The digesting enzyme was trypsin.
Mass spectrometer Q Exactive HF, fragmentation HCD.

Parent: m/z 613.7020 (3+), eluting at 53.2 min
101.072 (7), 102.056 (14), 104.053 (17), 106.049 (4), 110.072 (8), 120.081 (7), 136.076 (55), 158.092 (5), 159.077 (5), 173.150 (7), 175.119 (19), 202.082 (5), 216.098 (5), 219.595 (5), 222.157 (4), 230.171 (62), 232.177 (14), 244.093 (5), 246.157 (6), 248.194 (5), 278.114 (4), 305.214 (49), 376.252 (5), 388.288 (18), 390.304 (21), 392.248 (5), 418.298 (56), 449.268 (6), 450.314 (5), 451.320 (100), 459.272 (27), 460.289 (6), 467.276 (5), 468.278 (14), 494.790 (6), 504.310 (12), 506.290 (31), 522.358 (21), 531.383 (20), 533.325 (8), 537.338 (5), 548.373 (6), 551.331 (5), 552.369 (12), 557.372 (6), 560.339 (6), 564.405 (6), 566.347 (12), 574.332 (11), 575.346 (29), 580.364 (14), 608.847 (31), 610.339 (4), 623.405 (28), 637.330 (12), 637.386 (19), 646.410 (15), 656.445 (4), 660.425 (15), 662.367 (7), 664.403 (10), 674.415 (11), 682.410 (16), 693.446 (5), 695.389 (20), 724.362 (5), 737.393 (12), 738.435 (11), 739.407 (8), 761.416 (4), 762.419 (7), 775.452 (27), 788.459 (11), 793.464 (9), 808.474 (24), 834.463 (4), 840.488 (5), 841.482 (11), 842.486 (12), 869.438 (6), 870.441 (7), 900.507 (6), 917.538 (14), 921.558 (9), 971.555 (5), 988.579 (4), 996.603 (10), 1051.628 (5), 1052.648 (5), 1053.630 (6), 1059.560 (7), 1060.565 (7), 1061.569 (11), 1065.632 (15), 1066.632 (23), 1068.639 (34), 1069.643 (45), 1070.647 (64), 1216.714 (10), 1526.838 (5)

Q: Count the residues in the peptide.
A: Length: 11 residues.

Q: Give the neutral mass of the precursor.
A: With 1.00728 as the proton mass, (m/z − 1.00728) × 3 = 1838.084 Da.

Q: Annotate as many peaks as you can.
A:
451.32  y1 +K[TMTpro]
552.37  y2 +T
623.41  y3 +A
738.44  y4 +N[Deamidated]
418.30  b1 +[TMTpro]-L
917.54  b5
459.27  b5^2
988.58  b6 +A
494.79  b6^2
551.33  b7^2 +L
608.85  b8^2 +N[Deamidated]
557.37  b2-NH3
656.45  b3-NH3
900.51  b5-NH3
971.56  b6-NH3
390.30  a1
102.06  E immonium
305.21  cleaved tag

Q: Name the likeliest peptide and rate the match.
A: [TMTpro]-LRVEDALN[Deamidated]ATK[TMTpro]
ID confidence: 0.99

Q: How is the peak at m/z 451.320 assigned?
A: Assignment for m/z 451.320: y1, i.e. the last residue (K), charge 1+.